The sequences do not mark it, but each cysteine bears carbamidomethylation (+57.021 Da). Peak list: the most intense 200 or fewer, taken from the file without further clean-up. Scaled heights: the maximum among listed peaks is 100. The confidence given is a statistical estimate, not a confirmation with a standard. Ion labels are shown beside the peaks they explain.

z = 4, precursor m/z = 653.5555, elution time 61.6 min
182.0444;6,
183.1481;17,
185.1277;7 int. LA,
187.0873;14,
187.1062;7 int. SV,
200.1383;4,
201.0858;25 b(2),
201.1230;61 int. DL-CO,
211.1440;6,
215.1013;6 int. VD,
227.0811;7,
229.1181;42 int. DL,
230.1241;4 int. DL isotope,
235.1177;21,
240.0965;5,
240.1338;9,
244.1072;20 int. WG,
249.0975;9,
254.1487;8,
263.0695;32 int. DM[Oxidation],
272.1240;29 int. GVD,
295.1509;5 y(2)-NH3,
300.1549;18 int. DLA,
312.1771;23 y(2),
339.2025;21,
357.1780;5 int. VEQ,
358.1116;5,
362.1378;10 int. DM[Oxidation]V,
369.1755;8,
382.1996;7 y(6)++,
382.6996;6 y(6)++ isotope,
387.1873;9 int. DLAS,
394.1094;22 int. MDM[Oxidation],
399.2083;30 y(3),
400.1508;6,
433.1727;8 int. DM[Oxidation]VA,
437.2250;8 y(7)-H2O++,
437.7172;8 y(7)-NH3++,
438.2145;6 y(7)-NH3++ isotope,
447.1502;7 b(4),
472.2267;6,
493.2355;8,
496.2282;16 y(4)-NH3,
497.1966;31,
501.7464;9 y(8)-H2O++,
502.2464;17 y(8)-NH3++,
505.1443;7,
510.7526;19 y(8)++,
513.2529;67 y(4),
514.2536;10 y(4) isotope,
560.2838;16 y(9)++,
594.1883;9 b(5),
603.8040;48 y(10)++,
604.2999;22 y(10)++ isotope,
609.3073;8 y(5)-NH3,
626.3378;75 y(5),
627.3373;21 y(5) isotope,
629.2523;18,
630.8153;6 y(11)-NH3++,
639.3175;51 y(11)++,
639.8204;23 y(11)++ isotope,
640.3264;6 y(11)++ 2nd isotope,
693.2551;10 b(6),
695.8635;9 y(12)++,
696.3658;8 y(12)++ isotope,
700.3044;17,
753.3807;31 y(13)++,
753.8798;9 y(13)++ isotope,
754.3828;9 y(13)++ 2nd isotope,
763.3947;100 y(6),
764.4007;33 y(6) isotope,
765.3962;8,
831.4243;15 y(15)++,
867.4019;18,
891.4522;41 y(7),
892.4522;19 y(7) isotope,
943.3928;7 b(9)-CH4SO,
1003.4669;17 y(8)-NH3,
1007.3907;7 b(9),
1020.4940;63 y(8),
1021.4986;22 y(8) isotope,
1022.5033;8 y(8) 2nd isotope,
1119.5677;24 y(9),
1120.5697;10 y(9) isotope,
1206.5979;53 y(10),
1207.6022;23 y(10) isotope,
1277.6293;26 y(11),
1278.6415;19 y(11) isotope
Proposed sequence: AEMDM[Oxidation]VAWGVDLASVEQHINSHR
How sure: high
Not ruled out: AEM[Oxidation]DMVAWGVDLASVEQHINSHR [very low]
Too few site-determining ions to place the modification firmly.
Mods: oxidation on M5; Formula: C110H171N33O37S2; Precursor error: -1.0 ppm; Share of listed intensity explained: 84%; Cleavages seen: 18 of 22; Species: Homo sapiens; Neutral mass: 2610.193 Da

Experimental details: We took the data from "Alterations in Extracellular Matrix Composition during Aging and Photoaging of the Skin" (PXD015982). Material from Homo sapiens was analysed. Recorded for this sample: material: skin, inner arm (sun-protected). The digest was prepared with trypsin. Acquisition was done on LTQ Orbitrap Velos.